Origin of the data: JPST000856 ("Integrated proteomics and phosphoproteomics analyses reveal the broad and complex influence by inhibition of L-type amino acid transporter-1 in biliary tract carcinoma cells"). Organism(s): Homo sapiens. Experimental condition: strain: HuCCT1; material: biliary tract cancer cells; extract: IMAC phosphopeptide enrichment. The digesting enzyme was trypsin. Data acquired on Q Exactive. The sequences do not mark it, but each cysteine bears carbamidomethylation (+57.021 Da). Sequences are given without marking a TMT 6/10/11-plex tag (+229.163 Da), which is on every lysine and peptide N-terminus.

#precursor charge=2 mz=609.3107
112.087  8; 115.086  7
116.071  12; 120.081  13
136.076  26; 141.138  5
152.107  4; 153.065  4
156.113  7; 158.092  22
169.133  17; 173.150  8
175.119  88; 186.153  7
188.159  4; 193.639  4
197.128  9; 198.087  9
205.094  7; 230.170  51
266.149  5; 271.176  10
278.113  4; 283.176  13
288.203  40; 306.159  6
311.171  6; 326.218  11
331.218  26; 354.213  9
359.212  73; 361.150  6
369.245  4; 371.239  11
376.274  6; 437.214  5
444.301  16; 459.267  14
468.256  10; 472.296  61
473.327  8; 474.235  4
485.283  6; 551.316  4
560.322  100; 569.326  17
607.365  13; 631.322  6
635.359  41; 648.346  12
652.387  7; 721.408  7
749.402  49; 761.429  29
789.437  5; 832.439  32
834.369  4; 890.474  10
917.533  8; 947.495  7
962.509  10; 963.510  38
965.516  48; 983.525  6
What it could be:
  ELYNT[Phospho]IR, probability 95%
Matched intensity: 65%
Measured neutral mass: 1216.607 Da
Ions assigned: {"112.087": "immonium R-NH3", "136.076": "immonium Y", "158.092": "y1-NH3", "175.119": "y1", "230.170": "whole tag", "271.176": "y2-NH3", "278.113": "internal-YN", "288.203": "y2", "331.218": "a1", "359.212": "b1", "371.239": "y3-H3PO4", "444.301": "a2", "472.296": "b2", "485.283": "y4-H3PO4", "560.322": "prec-H3PO4²⁺", "607.365": "a3", "635.359": "b3", "648.346": "y5-H3PO4", "721.408": "a4", "749.402": "b4", "761.429": "y6-H3PO4", "832.439": "b5-H3PO4"}